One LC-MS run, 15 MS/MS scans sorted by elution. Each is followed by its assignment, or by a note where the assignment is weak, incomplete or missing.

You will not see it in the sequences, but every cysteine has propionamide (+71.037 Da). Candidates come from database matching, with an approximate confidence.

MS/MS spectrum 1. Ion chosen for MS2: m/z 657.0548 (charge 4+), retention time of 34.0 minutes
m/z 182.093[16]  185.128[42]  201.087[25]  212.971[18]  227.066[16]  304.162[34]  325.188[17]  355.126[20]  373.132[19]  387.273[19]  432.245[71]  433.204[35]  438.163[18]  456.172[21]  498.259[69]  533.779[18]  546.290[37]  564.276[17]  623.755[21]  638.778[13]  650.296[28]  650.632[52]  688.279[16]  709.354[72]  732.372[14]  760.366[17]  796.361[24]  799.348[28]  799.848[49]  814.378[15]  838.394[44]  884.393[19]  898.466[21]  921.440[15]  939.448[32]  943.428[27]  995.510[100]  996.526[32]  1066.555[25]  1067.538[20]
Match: IAGTEDKDCPEEAEAPTDLHPTSK - about even, 60%
Peak assignments: {"995.510": "y9+", "432.245": "y4+", "498.259": "y9++", "185.128": "b2+", "1066.555": "y10+", "898.466": "y8+", "533.779": "y10++", "564.276": "internal PTDLH", "325.188": "b4-H2O+", "814.378": "y22+++"}

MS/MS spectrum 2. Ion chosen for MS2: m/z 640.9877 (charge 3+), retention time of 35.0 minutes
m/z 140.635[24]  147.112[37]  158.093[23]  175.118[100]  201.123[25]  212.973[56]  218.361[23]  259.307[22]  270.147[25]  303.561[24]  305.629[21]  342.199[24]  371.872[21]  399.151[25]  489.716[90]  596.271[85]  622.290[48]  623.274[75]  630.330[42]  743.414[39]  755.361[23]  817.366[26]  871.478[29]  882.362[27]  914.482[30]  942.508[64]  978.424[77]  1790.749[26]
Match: TARPFGIQAPGSTGQM[Oxidation]ER as its M+1 isotope - about even, 55% or TARPFGIQAP[Oxidation]GSTGQMER as its M+1 isotope - less likely, 35%
Peak assignments, assuming the first: {"175.118": "y1+", "489.716": "y9++", "978.424": "y9+", "942.508": "b9+", "630.330": "b6+", "743.414": "b7+", "871.478": "b8+", "158.093": "y1-NH3+"}

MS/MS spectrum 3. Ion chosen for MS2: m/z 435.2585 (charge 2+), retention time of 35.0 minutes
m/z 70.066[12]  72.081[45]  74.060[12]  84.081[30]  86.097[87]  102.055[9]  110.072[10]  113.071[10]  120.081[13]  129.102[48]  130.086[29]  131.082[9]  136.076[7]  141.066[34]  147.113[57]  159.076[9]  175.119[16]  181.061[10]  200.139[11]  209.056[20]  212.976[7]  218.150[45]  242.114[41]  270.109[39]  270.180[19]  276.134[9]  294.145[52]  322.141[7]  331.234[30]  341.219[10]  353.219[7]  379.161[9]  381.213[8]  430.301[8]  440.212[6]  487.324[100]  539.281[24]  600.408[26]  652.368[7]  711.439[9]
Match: GTE[Dehydrated]IGVLAK - more likely than not, 65% or GT[Dehydrated]EIGVLAK - less likely, 25%
Peak assignments, assuming the first: {"487.324": "y5+", "86.097": "immonium L/I", "147.113": "y1+", "129.102": "y1-H2O+", "72.081": "immonium V", "218.150": "y2+", "242.114": "a3+", "270.109": "b3+", "141.066": "b2-H2O+", "331.234": "y3+", "84.081": "immonium K-NH3", "130.086": "y1-NH3+", "600.408": "y6+", "539.281": "b6+", "270.180": "internal IGV", "74.060": "immonium T", "200.139": "y2-H2O+", "341.219": "internal GVLA", "711.439": "y7+", "131.082": "a2+", "159.076": "b2+", "381.213": "internal E[Dehydrated]IGV", "430.301": "y4+", "652.368": "b7+", "440.212": "b5+"}

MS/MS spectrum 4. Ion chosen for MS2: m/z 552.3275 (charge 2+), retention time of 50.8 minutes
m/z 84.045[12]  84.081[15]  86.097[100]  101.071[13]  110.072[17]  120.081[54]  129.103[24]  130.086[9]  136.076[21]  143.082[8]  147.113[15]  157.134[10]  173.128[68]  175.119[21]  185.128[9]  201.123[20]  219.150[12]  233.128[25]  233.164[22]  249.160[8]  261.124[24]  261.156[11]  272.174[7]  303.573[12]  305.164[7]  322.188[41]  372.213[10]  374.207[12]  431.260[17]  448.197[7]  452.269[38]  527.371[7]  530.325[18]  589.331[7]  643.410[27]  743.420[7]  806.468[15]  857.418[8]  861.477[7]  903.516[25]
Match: TVPYIVGINK - almost certain, 99%
Modifications: none
Error: +1.6 ppm
Peak assignments: {"86.097": "immonium L/I", "173.128": "a2+", "452.269": "y8++", "643.410": "y6+", "233.128": "internal PY-CO", "903.516": "y8+", "261.124": "internal PY", "129.103": "y1-H2O+", "136.076": "immonium Y", "201.123": "b2+", "530.325": "y5+", "431.260": "y4+", "84.081": "immonium K-NH3", "806.468": "y7+", "147.113": "y1+", "374.207": "internal PYI", "261.156": "y2+", "130.086": "y1-NH3+"}

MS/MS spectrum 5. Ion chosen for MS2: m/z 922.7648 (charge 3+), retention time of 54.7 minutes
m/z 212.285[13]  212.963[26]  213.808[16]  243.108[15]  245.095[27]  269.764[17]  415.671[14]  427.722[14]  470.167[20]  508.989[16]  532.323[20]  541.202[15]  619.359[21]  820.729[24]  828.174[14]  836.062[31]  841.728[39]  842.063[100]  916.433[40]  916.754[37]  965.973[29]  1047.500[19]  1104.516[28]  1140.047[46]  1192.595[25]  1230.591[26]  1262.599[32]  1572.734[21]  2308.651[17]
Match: QNPM[Oxidation]ANYTSVANEHMNQSISPFIR as its M+1 isotope - highly likely, 85%
Modifications: oxidation on M4
Peak assignments: {"842.063": "y22+++ M+1", "1140.047": "y20++", "916.433": "precursor-H2O+++", "841.728": "y22+++", "916.754": "precursor-NH3+++", "965.973": "y17++", "1104.516": "y19++", "245.095": "internal PM[Oxidation]", "1192.595": "y10+", "619.359": "y5+", "1572.734": "y13+", "470.167": "b4-NH3+", "532.323": "y4+", "1047.500": "y18++", "541.202": "b5-NH3+", "243.108": "b2+"}

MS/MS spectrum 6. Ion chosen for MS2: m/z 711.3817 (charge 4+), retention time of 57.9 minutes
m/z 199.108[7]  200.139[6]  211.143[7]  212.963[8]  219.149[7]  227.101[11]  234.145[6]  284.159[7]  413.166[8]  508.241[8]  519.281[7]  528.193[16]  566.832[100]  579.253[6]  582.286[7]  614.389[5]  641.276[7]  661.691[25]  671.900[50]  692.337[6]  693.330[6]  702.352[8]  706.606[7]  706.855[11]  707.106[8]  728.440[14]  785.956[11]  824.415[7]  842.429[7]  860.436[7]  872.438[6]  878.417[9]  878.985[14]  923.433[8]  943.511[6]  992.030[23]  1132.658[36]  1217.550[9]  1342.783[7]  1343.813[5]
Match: STLSTAGLEPEGEDLPIPGAHRPGVITK - highly likely, 90%
Modifications: none
Error: +3.7 ppm
Peak assignments: {"566.832": "y11++", "671.900": "y13++", "1132.658": "y11+", "661.691": "y19+++", "992.030": "y19++", "528.193": "internal PEGED", "878.985": "y17++", "728.440": "y14++", "227.101": "internal EP", "785.956": "y15++", "413.166": "internal EPEG", "860.436": "b9+", "199.108": "internal EP-CO", "211.143": "internal LP", "842.429": "b9-H2O+", "284.159": "b3-H2O+", "1342.783": "y13+", "641.276": "internal PEGEDL", "519.281": "internal PGAHR", "943.511": "y18++", "614.389": "y6+"}

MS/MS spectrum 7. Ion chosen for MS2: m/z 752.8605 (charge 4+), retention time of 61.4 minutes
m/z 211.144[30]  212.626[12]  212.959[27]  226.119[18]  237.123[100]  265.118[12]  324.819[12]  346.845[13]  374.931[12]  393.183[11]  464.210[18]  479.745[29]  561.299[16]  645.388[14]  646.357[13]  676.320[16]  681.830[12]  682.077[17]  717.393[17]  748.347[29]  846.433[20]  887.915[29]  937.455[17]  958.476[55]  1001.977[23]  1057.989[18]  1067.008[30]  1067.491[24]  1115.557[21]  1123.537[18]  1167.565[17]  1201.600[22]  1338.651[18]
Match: TYQGPQSLEEVCVYHSGVPIFHEGMK as its M+2 isotope - highly likely, 90%
Modifications: only the fixed ones
Peak assignments: {"237.123": "a2+", "958.476": "y8+", "211.144": "internal PI", "479.745": "y8++", "887.915": "y15++", "748.347": "y6+", "1001.977": "y17++", "1201.600": "y11+", "226.119": "internal PQ", "1338.651": "y12+", "464.210": "y4+", "1057.989": "y18-NH3++", "937.455": "y16++", "265.118": "b2+", "393.183": "b3+"}

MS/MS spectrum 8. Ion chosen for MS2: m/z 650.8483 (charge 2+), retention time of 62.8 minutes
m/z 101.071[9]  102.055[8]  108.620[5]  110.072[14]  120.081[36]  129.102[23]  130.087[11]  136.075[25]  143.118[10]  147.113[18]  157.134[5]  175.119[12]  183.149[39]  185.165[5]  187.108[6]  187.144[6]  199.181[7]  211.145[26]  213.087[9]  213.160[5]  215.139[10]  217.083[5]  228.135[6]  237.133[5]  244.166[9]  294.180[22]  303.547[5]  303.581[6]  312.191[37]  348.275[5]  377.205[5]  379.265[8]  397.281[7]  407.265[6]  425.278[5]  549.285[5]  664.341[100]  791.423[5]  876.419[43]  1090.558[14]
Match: PLTLPDPGTFSR - almost certain, 99%
Modifications: none
Error: -0.2 ppm
Peak assignments: {"664.341": "y6+", "876.419": "y8+", "183.149": "a2+", "312.191": "b3+", "120.081": "immonium F", "211.145": "b2+", "294.180": "b3-H2O+", "1090.558": "y10+", "175.119": "y1+", "215.139": "internal LT", "213.087": "internal PD", "397.281": "a4+", "187.144": "internal LT-CO", "407.265": "b4-H2O+", "425.278": "b4+", "791.423": "b8+", "549.285": "y5-H2O+"}

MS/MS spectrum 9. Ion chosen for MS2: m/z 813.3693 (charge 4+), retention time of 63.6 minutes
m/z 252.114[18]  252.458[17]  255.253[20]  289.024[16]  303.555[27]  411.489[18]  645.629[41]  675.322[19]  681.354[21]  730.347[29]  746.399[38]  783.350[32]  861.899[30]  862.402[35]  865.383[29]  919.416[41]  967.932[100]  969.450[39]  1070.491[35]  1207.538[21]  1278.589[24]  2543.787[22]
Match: DETLQNISADDLPDSASQAAHPQDSAFSYR as its M+1 isotope - highly likely, 85%
Modifications: none
Peak assignments: {"967.932": "y18++", "919.416": "y17++", "645.629": "y18+++", "1070.491": "y9+", "862.402": "y16++ M+1", "861.899": "y16++", "730.347": "y6+", "1278.589": "y11+", "1207.538": "y10+", "675.322": "y12++"}

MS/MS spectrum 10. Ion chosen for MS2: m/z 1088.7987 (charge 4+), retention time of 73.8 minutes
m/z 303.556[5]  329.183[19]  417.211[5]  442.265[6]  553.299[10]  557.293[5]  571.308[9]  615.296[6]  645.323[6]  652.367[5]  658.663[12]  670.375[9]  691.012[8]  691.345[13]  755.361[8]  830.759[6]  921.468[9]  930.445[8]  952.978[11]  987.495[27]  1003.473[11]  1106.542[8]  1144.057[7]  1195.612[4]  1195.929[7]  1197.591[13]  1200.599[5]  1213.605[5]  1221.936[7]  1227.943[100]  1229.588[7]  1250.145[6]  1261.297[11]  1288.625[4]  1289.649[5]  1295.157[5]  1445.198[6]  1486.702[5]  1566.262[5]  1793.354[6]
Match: SQLLEVPPQTQLEYTVTN[Deamidated]LAGGPKPHSPFDSQYHETTLK - about even, 40%
Peak assignments: {"329.183": "b3+", "1261.297": "y34+++", "553.299": "b5-H2O+", "670.375": "b6+", "571.308": "b5+", "1106.542": "y9+", "1195.929": "y32+++", "1793.354": "y32++", "1445.198": "y26++", "442.265": "b4+", "652.367": "b6-H2O+", "1566.262": "y28++"}

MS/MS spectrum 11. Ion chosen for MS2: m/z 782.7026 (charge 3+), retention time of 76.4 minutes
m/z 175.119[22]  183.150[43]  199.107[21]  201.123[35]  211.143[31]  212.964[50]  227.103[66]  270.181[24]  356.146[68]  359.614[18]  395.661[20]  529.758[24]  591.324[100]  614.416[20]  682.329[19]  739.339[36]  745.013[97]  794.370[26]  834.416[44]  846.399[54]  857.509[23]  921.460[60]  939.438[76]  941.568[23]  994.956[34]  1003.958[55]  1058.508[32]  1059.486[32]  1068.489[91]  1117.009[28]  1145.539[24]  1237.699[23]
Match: LPEEWSQW[Dioxidation]LSHSGWPGYVR - more likely than not, 80%
Peak assignments: {"591.324": "y5+", "1068.489": "y17++", "939.438": "y15++", "356.146": "internal PEE", "227.103": "internal PE", "921.460": "y8+", "1003.958": "y16++", "846.399": "y14++", "834.416": "y7+", "183.150": "a2+", "201.123": "internal LS", "994.956": "y16-H2O++", "1058.508": "y9+", "1059.486": "y17-H2O++", "211.143": "b2+", "1117.009": "y18++", "794.370": "y13-NH3++", "1145.539": "y10+", "529.758": "y9++", "175.119": "y1+", "199.107": "internal PE-CO"}

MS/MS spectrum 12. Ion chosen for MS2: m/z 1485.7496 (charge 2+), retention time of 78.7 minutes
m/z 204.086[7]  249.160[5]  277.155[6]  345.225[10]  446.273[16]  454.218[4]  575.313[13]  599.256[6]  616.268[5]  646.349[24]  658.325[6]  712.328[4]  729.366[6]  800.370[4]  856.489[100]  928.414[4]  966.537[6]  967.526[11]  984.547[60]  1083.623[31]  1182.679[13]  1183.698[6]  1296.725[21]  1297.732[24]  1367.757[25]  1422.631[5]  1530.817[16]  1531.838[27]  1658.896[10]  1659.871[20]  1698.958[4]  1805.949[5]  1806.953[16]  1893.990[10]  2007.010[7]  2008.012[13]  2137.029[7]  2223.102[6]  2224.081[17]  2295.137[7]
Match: YLLGNNASENSFQ[Deamidated]YANVVQPLAETGLR as its M+1 isotope - about even, 40% or YLLGNNASENSFQYANVVQPLAETGLR as its M+2 isotope - less likely, 30% or YLLGNNASEN[Deamidated]SFQYANVVQPLAETGLR as its M+1 isotope - less likely, 20%
Peak assignments, assuming the first: {"856.489": "y8+", "984.547": "y9+", "1083.623": "y10+", "1367.757": "y13+", "646.349": "y6+", "1297.732": "y12+ M+1", "1296.725": "y12+", "1659.871": "y15+", "2224.081": "y20+", "1530.817": "y14+", "1806.953": "y16+", "446.273": "y4+", "2008.012": "y18+", "1182.679": "y11+", "575.313": "y5+", "967.526": "y9-NH3+", "345.225": "y3+", "1893.990": "y17+", "2295.137": "y21+", "2137.029": "y19+", "966.537": "y9-H2O+", "658.325": "b6-NH3+", "729.366": "b7-NH3+", "277.155": "b2+", "249.160": "a2+", "1422.631": "b13-NH3+"}

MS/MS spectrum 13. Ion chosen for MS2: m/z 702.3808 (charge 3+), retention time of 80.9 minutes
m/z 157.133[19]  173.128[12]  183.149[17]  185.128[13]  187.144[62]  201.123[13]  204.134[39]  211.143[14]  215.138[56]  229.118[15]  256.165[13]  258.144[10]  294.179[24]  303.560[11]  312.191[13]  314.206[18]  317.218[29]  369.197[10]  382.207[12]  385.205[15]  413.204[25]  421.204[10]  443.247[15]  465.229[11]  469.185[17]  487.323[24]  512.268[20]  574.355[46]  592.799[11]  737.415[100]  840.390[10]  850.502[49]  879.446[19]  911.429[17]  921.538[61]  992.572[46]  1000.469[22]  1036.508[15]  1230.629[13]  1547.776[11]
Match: TLVEP[Oxidation]ACGAALAAIYSGLLGK - more likely than not, 70%
Peak assignments: {"737.415": "y7+", "187.144": "a2+", "921.538": "y9+", "215.138": "b2+", "850.502": "y8+", "992.572": "y10+", "574.355": "y6+", "204.134": "y2+", "317.218": "y3+", "413.204": "internal VEP[Oxidation]A", "487.323": "y5+", "1000.469": "b10+", "157.133": "internal AL-CO", "314.206": "b3+", "911.429": "b9-H2O+", "443.247": "b4+", "229.118": "internal VE", "185.128": "internal AL", "201.123": "internal VE-CO", "256.165": "internal AAL", "840.390": "b8-H2O+", "258.144": "internal SGL", "421.204": "internal IYSG"}

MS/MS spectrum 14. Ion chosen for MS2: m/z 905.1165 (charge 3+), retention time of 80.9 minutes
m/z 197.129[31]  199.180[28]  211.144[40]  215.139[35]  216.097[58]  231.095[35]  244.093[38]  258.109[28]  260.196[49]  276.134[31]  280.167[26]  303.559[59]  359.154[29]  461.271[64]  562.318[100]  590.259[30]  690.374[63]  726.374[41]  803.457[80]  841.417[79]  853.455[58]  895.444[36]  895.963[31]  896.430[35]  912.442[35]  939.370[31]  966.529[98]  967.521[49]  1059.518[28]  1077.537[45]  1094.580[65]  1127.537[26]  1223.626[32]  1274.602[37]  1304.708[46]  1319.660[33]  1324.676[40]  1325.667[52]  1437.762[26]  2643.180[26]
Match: SGAPISDAELDAFLTEQYLQTSNIK as its M+2 isotope - almost certain, 99%
Modifications: none
Peak assignments: {"562.318": "y5+", "966.529": "y8+", "803.457": "y7+", "1094.580": "y9+", "461.271": "y4+", "690.374": "y6+", "216.097": "b3+", "260.196": "y2+", "1077.537": "y9-NH3+", "1324.676": "y11+", "211.144": "internal PI", "1274.602": "b13+", "231.095": "internal TE", "215.139": "internal LT", "1223.626": "y10+", "197.129": "internal LT-H2O", "359.154": "internal TEQ", "258.109": "internal EQ", "1127.537": "b12+", "1437.762": "y12+"}

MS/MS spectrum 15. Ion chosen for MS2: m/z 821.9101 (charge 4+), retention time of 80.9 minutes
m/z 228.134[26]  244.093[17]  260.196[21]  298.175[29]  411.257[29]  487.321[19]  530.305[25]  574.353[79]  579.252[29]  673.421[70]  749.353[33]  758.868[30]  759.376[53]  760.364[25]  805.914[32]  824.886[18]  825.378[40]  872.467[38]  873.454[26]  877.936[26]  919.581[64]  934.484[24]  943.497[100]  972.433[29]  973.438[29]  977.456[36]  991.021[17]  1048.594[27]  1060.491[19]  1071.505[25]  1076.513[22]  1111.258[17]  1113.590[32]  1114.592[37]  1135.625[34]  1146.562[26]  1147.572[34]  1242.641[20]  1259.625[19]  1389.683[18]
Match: ITNAGMVSDKELEQMLDSGQSEVFVSNILK as its M+2 isotope - more likely than not, 75% or ITNAGMVSDKELEQMLDSGQ[Deamidated]SEVFVSNILK as its M+1 isotope - less likely, 10%
Peak assignments, assuming the first: {"574.353": "y5+", "673.421": "y6+", "1135.625": "y10+", "758.868": "b14++", "973.438": "b18-NH3++", "1048.594": "y9+", "260.196": "y2+", "1259.625": "b12+", "487.321": "y4+"}

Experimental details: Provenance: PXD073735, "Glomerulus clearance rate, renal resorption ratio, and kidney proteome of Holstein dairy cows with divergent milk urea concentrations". This sample is of Bos taurus origin. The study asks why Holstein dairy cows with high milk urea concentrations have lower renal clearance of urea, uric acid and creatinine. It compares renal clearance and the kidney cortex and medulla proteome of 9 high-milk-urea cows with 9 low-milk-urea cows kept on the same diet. The peptides result from digestion with trypsin. Instrument: Q Exactive HF.